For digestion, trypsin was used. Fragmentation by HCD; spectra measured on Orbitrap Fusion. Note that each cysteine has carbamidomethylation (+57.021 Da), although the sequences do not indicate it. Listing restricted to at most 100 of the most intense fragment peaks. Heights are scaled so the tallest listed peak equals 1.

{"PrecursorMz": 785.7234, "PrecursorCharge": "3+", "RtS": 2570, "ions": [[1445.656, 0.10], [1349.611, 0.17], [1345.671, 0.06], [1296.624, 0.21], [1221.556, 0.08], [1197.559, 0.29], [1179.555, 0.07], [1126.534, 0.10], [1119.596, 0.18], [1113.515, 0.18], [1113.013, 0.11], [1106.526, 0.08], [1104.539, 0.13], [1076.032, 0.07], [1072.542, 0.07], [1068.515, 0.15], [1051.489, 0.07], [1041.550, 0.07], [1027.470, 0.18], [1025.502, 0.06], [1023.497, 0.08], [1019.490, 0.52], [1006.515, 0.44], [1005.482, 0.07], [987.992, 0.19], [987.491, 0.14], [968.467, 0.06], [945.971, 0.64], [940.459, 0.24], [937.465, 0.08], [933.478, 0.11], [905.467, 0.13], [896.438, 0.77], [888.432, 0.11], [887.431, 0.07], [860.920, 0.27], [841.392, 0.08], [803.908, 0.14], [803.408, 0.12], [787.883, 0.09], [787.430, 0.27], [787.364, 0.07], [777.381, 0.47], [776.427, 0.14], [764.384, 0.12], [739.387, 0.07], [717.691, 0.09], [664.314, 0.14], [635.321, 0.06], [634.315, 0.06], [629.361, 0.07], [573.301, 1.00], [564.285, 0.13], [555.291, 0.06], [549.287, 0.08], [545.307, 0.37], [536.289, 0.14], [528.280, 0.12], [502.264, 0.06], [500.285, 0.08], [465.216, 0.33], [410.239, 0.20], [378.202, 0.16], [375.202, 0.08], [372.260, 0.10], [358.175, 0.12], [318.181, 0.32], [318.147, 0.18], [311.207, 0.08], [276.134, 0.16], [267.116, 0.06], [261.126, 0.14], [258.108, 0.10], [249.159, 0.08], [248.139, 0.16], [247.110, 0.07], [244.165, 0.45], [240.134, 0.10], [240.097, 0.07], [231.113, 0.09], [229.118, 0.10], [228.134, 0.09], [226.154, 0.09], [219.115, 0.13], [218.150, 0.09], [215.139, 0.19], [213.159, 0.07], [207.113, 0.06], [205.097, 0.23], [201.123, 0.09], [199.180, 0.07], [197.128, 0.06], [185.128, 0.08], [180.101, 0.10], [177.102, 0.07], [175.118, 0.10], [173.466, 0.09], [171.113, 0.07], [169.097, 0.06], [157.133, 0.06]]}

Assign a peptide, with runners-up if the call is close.
FGLM(+15.99)VADENDKITEFQEKPK
Confidence in the match: confident

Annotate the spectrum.
y15++ = 896.438; y16++ = 945.971; y17++ = 1019.490; y2 = 244.165; y8 = 1006.515; b4 = 465.216; b3 = 318.181; y14++ = 860.920; b2 = 205.097; y17-CH4SO++ isotope = 987.992; int. GLM(+15.99) = 318.147; y9 = 1119.596; y6 = 776.427; y17-CH4SO++ = 987.491; y13++ isotope = 803.908; a5 = 536.289; y7 = 905.467; b5 = 564.285; y19++ = 1104.539; y13++ = 803.408; precursor-CH4SO+++ = 764.384; y3 = 372.260; y18+++ = 717.691; y2-H2O = 226.154; b5-CH4SO = 500.285; y16-NH3++ = 937.465; y5 = 629.361; y15-H2O++ = 887.431; y19-CH4SO++ = 1072.542; y18++ = 1076.032; a2 = 177.102; b6 = 635.321